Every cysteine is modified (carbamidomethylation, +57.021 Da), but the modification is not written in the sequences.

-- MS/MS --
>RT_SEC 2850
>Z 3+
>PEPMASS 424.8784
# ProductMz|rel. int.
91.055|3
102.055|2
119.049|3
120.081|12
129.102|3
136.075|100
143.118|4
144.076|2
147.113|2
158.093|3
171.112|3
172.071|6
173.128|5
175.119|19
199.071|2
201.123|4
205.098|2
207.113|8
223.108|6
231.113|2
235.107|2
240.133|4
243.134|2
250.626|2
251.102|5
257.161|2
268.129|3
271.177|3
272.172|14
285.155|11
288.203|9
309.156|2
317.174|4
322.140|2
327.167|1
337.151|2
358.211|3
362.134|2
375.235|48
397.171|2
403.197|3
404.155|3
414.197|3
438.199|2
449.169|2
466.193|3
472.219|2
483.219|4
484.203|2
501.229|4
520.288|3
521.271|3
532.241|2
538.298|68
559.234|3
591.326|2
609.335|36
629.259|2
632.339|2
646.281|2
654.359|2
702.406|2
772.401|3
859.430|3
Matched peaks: {"175.119": "y_1", "288.203": "y_2", "375.235": "y_3", "538.298": "y_4", "609.335": "y_5", "772.401": "y_6", "859.430": "y_7", "172.071": "b_2", "285.155": "b_3", "414.197": "b_4", "501.229": "b_5", "158.093": "y_1-NH3", "271.177": "y_2-NH3", "358.211": "y_3-NH3", "520.288": "y_4-H2O", "521.271": "y_4-NH3", "591.326": "y_5-H2O", "268.129": "b_3-NH3", "397.171": "b_4-NH3", "483.219": "b_5-H2O", "484.203": "b_5-NH3", "646.281": "b_6-H2O", "144.076": "a_2", "257.161": "a_3", "143.118": "int(GL-CO)", "171.112": "int(GL)", "173.128": "int(SL-CO)", "201.123": "int(SL)", "207.113": "int(YA-CO)", "223.108": "int(SY-CO)", "235.107": "int(YA)", "243.134": "int(LE)", "251.102": "int(SY)", "322.140": "int(SYA)", "102.055": "Imm-E", "136.075": "Imm-Y"}
ID: NGLESYAYSLR (confidence 99%)
Modified residues: none
Elemental formula: C56H85N15O19
Calculated monoisotopic mass: 1271.6146 Da
Cleavages seen: 9 of 10
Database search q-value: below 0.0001
Protein match: Heat shock protein 70 (SMACR_08900, A0A8S8ZGZ7)
Residues: 539-549
Species: Sordaria macrospora
Order not fixed by the main ion series: N1-G2

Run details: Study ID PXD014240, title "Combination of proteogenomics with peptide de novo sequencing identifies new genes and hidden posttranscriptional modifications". The analysed material came from Sordaria macrospora. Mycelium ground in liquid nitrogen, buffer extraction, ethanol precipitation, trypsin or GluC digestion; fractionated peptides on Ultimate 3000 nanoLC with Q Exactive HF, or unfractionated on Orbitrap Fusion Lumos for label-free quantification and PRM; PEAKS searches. Recorded for this sample: strain: R19027 (wild type); genotype: wild type; genome: PRJNA391581; material: mycelium; time: 7 days; medium: BMM liquid medium; method: trypsin digestion, pH 8. Proteins were digested with trypsin.